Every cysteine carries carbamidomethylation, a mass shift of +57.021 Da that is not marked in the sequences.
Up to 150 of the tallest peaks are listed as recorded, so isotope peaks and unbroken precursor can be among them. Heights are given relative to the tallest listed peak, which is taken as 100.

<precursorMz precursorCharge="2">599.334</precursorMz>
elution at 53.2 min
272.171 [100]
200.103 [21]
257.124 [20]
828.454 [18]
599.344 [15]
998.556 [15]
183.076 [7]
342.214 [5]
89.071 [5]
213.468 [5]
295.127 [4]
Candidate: AQGIGATVIDPR, 0.90
Molecular formula: C51H88N16O17
Theoretical neutral mass: 1196.6513 Da
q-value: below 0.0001
Ions assigned: {"183.076": "b2-NH3", "200.103": "b2", "257.124": "b3", "272.171": "y2", "828.454": "y8", "998.556": "y10"}

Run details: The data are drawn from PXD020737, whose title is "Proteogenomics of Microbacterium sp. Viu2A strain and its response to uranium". The sample is from Microbacterium sp. Sample conditions: strain: Viu2A. Protease used: trypsin. The instrument was Q Exactive HF.